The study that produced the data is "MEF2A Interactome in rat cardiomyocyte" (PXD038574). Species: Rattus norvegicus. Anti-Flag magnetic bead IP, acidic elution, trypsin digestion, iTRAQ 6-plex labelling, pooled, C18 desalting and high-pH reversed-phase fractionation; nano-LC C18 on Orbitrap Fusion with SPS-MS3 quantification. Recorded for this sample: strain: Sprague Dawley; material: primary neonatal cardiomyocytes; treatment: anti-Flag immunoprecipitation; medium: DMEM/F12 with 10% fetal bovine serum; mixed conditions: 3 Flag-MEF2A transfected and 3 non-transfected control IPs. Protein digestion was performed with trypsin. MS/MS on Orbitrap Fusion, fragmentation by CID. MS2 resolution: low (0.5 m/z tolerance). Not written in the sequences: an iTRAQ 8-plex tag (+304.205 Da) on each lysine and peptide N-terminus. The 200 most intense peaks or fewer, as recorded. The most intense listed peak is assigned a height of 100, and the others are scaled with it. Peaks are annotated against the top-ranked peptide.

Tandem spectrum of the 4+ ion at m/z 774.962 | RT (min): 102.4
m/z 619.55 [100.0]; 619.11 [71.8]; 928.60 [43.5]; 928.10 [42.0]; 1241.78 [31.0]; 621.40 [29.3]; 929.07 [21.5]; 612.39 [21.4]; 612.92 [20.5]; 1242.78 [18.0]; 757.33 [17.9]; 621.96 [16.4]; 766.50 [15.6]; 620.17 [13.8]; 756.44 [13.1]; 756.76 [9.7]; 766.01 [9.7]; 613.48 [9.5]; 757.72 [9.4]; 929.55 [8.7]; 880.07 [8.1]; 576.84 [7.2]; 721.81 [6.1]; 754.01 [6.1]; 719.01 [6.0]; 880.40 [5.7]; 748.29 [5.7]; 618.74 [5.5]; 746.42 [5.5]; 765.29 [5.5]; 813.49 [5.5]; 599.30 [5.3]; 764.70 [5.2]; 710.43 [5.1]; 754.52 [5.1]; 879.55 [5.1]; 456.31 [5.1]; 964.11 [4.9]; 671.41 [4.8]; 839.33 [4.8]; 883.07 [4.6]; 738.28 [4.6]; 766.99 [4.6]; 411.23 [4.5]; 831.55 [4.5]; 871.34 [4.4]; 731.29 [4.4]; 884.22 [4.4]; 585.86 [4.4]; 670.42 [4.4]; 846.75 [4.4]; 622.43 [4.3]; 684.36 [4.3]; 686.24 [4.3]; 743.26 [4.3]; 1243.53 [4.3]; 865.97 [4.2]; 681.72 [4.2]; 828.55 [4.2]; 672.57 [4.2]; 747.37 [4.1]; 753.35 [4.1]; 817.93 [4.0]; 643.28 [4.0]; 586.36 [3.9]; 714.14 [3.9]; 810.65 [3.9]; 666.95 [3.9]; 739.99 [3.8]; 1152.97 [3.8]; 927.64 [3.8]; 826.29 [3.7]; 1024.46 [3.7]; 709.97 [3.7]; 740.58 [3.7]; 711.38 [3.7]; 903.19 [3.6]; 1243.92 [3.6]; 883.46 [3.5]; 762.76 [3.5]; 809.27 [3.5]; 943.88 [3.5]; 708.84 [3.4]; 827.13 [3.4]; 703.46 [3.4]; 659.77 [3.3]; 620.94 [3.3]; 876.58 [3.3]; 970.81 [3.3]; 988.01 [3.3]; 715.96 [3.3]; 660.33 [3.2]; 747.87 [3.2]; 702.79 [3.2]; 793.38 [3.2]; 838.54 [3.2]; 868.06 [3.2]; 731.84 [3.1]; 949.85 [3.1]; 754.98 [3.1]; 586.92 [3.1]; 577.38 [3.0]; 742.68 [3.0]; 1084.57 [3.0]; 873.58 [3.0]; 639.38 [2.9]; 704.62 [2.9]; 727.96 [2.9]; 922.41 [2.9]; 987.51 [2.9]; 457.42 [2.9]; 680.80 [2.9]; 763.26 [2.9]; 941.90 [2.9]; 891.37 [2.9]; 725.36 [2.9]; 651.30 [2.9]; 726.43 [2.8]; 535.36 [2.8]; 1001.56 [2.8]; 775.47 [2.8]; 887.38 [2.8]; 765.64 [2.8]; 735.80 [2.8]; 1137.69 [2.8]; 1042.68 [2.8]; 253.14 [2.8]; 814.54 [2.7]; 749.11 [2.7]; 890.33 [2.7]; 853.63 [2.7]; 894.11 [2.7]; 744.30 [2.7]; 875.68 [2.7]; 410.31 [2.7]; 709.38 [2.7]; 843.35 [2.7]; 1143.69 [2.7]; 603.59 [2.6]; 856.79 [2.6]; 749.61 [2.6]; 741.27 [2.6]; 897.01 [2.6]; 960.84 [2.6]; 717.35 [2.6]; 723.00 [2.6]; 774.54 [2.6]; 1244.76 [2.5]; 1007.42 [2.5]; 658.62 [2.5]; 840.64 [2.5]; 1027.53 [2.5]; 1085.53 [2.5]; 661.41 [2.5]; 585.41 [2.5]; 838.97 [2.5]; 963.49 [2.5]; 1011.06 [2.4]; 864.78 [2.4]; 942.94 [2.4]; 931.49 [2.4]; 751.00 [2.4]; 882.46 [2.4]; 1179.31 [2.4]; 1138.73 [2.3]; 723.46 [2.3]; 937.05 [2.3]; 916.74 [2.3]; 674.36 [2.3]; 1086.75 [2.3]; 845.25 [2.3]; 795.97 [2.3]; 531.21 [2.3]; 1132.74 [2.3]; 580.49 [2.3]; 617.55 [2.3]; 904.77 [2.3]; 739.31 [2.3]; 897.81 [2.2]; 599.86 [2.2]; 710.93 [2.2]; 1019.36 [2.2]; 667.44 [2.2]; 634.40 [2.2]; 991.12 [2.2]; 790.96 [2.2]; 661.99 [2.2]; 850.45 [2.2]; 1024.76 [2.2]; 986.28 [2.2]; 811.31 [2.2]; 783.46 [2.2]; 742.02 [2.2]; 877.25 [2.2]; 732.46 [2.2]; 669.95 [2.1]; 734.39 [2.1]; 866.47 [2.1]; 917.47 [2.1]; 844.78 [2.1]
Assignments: 813.49 -> y4+; 928.10 -> y14++; 619.11 -> y14+++; 621.96 -> b9++; 766.50 -> b12-H2O++; 814.54 -> y4+ M+1
Leading candidate: R[+0.9840]PIPISTTAPPIQSPLPVIPHQK
How sure: toss-up, 55%
Also possible: RPIPISTTAPPIQ[+0.9840]SPLPVIPHQK (long shot, 25%)
Same sequence; the site is what is uncertain.
Neutral mass: 3095.819 Da